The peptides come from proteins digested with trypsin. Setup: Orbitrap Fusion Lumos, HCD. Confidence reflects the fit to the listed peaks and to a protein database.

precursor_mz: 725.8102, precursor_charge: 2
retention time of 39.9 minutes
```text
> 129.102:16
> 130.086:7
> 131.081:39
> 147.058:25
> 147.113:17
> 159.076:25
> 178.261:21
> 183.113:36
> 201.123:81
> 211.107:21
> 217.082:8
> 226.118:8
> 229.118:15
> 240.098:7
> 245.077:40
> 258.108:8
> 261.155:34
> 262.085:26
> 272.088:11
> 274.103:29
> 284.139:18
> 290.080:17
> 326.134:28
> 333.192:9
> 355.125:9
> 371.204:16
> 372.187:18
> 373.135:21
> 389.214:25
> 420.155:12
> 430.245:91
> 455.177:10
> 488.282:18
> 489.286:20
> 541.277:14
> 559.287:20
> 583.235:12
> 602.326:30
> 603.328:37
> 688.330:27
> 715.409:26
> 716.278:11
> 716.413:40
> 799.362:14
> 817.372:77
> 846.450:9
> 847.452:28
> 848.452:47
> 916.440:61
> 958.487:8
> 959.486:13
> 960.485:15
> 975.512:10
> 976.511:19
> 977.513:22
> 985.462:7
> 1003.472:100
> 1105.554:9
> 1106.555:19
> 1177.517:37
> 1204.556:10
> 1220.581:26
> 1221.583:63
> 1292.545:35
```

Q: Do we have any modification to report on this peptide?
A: Yes, this peptide has propionamide on C4.

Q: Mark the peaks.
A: y1+ +K = 147.113, y2+ +W = 333.192, y3+ +P = 430.245, y4+ +E = 559.287, y5+ +E = 688.330, y6+ +E = 817.372, y7+ +V = 916.440, y8+ +S = 1003.472, y9+ +C[Propionamide] = 1177.517, y10+ +D = 1292.545, b2+ +SA = 159.076, b3+ +D = 274.103, y1-H2O+ = 129.102, y1-NH3+ = 130.086, y4-H2O+ = 541.277, y6-H2O+ = 799.362, y8-H2O+ = 985.462, a2+ = 131.081

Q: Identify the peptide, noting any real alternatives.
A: SADC[Propionamide]SVEEEPWK, good

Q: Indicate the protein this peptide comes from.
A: Amino acid transporter (SLC1A2, A0A8I5NR44, Papio anubis), residues 596 to 607.

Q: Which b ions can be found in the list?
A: b2 and b3.

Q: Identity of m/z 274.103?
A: m/z 274.103 = b3+; the first 3 residues (SAD), charge 1+.

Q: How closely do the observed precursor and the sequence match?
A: m/z (calc) = 725.8114; error = -1.6 ppm.